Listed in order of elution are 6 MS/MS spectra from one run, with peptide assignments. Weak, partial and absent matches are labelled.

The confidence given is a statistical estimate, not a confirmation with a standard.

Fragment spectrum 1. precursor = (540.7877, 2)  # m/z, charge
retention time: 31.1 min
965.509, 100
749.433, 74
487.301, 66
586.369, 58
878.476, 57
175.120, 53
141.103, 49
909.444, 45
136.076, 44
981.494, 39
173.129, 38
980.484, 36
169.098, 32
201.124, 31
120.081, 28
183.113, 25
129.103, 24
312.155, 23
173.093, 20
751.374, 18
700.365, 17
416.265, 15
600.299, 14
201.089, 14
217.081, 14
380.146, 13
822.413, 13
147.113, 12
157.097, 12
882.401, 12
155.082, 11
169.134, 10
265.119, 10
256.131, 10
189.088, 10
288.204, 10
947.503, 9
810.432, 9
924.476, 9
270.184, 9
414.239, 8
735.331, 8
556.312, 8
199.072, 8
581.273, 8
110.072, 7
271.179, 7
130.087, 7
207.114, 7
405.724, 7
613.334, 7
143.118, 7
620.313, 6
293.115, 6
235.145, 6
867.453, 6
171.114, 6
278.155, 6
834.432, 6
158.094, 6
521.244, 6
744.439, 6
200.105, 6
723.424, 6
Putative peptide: VGGGPLGEGLD(-h2o)K (prob. 35%)
Fragment annotation:
* 981.494 = y11
* 129.103 = a2
* 600.299 = y6
* 147.113 = y1
* 157.097 = b2
* 810.432 = y8
* 924.476 = y10
* 414.239 = y4
* 130.087 = y1-17
* 405.724 = y8(2+)
* 867.453 = y9

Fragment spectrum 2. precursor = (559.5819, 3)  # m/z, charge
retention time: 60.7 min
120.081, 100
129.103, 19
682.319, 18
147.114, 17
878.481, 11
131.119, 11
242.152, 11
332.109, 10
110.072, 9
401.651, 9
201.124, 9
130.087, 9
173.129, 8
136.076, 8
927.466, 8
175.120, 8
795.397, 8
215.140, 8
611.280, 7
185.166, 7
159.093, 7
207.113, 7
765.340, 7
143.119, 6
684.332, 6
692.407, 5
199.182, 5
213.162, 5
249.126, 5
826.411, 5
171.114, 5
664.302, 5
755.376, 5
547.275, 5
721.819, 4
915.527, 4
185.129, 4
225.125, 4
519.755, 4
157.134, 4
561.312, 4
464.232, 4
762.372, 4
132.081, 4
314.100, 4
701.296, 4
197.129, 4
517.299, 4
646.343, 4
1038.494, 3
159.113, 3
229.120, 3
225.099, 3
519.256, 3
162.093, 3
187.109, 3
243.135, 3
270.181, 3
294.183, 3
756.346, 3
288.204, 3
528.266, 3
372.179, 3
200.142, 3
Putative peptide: FSSVEVDLPAMMGQK plus a calcium ion in place of two protons (+37.947 Da), site not determined (prob. 30%)
Fragment annotation:
* 120.081 = imm(F)
* 129.103 = y1-18
* 147.114 = y1
* 130.087 = y1-17
* 207.113 = a2
* 765.340 = y14(2+)
* 721.819 = y13(2+)
* 762.372 = y7

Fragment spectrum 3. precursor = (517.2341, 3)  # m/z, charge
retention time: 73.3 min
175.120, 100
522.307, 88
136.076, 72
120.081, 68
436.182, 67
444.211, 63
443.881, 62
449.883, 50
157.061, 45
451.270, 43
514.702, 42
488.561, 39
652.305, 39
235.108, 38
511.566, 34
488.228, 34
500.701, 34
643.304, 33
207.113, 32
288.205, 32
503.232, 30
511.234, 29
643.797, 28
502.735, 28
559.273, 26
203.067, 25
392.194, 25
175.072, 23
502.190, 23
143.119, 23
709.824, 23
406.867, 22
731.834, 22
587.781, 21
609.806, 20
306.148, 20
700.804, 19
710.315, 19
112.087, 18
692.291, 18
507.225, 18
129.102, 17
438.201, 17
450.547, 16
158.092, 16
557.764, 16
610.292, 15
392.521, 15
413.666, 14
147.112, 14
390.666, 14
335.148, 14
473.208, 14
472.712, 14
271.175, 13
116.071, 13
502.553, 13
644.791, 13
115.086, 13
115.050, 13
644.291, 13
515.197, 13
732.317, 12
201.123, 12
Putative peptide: SDETIAMIEAYLR with a calcium ion in place of two protons (+37.947 Da) (unlocalised) (prob. 90%)
Fragment annotation:
* 175.120 = y1
* 522.307 = y4
* 136.076 = imm(Y)
* 449.883 = y11(3+)
* 451.270 = y3
* 488.561 = y12(3+) 13C
* 511.566 = prec-17(3+)
* 488.228 = y12(3+)
* 288.205 = y2
* 503.232 = y8(2+) 13C
* 511.234 = prec-18(3+)
* 502.735 = y8(2+)
* 559.273 = y9(2+)
* 203.067 = b2
* 175.072 = a2
* 406.867 = y10(3+)
* 731.834 = y12(2+)
* 609.806 = y10(2+)
* 112.087 = imm(R-17)
* 158.092 = y1-17
* 271.175 = y2-17

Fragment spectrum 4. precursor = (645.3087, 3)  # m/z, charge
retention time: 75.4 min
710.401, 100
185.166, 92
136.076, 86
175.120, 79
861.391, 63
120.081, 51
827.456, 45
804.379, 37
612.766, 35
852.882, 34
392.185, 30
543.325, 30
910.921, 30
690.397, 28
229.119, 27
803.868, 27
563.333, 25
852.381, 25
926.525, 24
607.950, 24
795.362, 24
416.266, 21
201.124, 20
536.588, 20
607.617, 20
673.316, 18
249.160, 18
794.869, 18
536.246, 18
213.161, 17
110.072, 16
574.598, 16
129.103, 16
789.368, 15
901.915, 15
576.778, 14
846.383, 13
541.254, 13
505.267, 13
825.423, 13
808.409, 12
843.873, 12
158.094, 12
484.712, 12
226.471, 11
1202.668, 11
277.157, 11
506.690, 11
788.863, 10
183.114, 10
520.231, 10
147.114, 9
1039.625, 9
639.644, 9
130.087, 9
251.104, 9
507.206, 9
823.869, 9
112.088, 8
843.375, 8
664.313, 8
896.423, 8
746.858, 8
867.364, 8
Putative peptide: IVDNFPGQSIDFFGALR, carrying a calcium ion in place of two protons (+37.947 Da) at an undetermined site (prob. 90%)
Fragment annotation:
* 710.401 = y6
* 185.166 = a2
* 175.120 = y1
* 861.391 = y15(2+)
* 120.081 = imm(F)
* 852.882 = y15-17(2+)
* 910.921 = y16(2+)
* 803.868 = y14(2+)
* 563.333 = y5
* 852.381 = y15-18(2+)
* 607.950 = y16(3+) 13C
* 795.362 = y14-17(2+)
* 416.266 = y4
* 201.124 = internal SI
* 607.617 = y16(3+)
* 673.316 = y12(2+)
* 794.869 = y14-18(2+)
* 213.161 = b2
* 574.598 = y15(3+)
* 901.915 = y16-18(2+)
* 158.094 = y1-17
* 183.114 = internal SI-18
* 639.644 = prec-17(3+)
* 112.088 = imm(R-17)
* 664.313 = y12-18(2+)
* 746.858 = y13(2+)

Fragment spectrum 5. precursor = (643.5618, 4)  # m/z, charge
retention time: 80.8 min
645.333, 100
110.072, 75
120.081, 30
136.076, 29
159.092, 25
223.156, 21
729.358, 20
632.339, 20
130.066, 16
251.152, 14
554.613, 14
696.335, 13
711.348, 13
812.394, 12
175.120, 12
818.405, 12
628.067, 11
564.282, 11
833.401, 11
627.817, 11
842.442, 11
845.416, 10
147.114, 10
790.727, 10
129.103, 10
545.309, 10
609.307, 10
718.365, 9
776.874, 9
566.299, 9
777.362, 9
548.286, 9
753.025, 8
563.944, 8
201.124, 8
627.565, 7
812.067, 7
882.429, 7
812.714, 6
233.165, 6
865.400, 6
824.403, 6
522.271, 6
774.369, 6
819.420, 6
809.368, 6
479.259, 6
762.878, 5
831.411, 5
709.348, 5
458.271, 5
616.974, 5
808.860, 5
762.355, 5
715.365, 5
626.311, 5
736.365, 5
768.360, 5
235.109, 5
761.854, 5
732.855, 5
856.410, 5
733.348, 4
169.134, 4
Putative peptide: HLDLSYLLSNVGLPEWSSSM(ox)IR with a calcium ion in place of two protons (+37.947 Da) (unlocalised) (prob. 45%); else HLDLSYILSNVGLPEWSSSM(ox)IR with a calcium ion in place of two protons (+37.947 Da); the site is not settled (prob. 45%)
Fragment annotation for the first candidate:
* 110.072 = imm(H)
* 136.076 = imm(Y)
* 159.092 = imm(W)
* 223.156 = a2
* 729.358 = b6
* 632.339 = y6-64
* 251.152 = b2
* 696.335 = y6
* 711.348 = b6-18
* 175.120 = y1
* 628.067 = prec-64(4+) 13C2
* 833.401 = y15-64(2+)
* 627.817 = prec-64(4+) 13C
* 842.442 = b7
* 845.416 = b15(2+)
* 545.309 = y5-64
* 609.307 = y5
* 566.299 = b5
* 548.286 = b5-18
* 627.565 = prec-64(4+)
* 882.429 = y7
* 865.400 = y15(2+)
* 522.271 = y4
* 809.368 = y14(2+) 13C
* 479.259 = b4
* 458.271 = y4-64
* 808.860 = y14(2+)

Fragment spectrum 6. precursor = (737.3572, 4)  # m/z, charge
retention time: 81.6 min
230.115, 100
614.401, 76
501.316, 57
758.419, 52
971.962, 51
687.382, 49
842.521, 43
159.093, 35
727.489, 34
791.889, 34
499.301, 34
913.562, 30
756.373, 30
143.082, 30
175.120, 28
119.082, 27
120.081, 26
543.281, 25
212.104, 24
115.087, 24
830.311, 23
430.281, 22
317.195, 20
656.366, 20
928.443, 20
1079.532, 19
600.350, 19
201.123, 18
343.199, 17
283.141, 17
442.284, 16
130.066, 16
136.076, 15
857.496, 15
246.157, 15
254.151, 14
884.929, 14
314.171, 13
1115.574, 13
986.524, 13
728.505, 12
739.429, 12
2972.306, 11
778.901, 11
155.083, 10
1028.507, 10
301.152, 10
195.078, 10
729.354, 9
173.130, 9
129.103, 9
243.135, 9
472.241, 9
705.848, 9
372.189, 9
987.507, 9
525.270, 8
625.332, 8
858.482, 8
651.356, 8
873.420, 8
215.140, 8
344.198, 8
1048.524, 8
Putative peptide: AASAAGTIM(ox)TLSSWATSSVEEVASTGPGIR with a sodium ion in place of a proton (+21.982 Da); the site is not settled (prob. 90%)
Fragment annotation:
* 230.115 = b3
* 758.419 = y8
* 971.962 = y19(2+)
* 687.382 = y7
* 159.093 = imm(W)
* 791.889 = y16(2+)
* 499.301 = y5
* 756.373 = y15(2+)
* 143.082 = b2
* 175.120 = y1
* 212.104 = b3-18
* 115.087 = a2
* 928.443 = y18(2+)
* 600.350 = y6
* 201.123 = internal LS
* 343.199 = internal AGTI
* 283.141 = b4-18
* 857.496 = y9
* 884.929 = y17(2+)
* 986.524 = y10
* 155.083 = internal GP
* 1028.507 = y20(2+)
* 301.152 = b4
* 173.130 = internal LS-28
* 705.848 = y14(2+)
* 372.189 = b5
* 625.332 = b8-18
* 873.420 = b10-18
* 215.140 = internal TI
* 344.198 = y7(2+)

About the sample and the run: Protease used: trypsin. Tandem mass spectra were obtained by HCD.